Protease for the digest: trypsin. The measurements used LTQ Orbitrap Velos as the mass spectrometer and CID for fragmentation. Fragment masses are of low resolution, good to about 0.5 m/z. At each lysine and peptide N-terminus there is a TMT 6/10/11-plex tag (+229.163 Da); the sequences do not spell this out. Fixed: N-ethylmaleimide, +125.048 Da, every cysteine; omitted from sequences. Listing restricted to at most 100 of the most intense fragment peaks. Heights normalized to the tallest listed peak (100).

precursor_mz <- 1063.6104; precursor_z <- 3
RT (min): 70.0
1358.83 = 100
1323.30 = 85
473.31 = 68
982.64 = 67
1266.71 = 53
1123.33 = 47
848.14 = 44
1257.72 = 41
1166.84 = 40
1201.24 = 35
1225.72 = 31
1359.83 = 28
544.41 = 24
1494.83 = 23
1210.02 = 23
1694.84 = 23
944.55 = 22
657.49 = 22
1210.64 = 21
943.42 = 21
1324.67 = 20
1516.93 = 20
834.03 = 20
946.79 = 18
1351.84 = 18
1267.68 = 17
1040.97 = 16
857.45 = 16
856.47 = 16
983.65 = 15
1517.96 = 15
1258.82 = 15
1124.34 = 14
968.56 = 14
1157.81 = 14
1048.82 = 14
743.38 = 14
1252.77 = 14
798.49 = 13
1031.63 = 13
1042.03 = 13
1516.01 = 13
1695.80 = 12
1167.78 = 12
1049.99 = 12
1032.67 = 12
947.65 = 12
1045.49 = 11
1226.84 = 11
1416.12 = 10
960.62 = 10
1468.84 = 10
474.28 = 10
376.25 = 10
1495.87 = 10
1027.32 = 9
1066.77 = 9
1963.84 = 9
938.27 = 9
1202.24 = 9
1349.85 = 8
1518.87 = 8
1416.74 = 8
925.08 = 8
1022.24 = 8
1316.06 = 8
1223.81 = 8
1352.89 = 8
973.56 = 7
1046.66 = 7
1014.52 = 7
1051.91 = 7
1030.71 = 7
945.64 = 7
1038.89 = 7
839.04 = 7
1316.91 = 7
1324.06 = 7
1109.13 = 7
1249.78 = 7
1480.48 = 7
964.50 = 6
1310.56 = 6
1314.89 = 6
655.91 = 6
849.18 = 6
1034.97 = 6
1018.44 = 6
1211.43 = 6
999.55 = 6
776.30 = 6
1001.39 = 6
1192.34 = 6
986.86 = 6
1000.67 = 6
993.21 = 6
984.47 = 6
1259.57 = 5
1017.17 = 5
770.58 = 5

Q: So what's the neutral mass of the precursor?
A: It comes to 3187.809 Da, via (m/z − 1.00728) × 3.

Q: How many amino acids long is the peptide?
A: It has 27 residues.

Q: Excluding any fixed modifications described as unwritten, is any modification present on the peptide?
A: No modification to report.

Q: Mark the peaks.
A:
* 376.25 = y1
* 473.31 = y2
* 474.28 = y2 isotope
* 544.41 = y3
* 655.91 = b10^2
* 657.49 = y4
* 743.38 = b5
* 770.58 = y5
* 798.49 = b13^2
* 839.04 = b14-18^2
* 848.14 = b14^2
* 856.47 = b6
* 857.45 = y6
* 943.42 = b7
* 944.55 = y7
* 945.64 = y7 isotope
* 946.79 = b16^2
* 973.56 = b17-18^2
* 982.64 = b17^2
* 1123.33 = b20^2
* 1157.81 = b21-18^2
* 1166.84 = b21^2
* 1201.24 = b22-18^2
* 1210.02 = b22^2
* 1223.81 = y22^2
* 1225.72 = y10
* 1226.84 = y10 isotope
* 1257.72 = b23-18^2
* 1266.71 = b23^2
* 1310.56 = b10
* 1323.30 = b24^2
* 1349.85 = b25-18^2
* 1351.84 = y25^2
* 1358.83 = b25^2
* 1416.12 = y26^2
* 1494.83 = y13
* 1495.87 = y13 isotope
* 1694.84 = b14
* 1695.80 = b14 isotope

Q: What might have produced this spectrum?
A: QEAGQISPNRPTSVPTAPALSSIIAPK (secure, 99%)

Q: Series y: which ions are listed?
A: y1, y2, y3, y4, y5, y6, y7, y10, y13, y22, y25 and y26.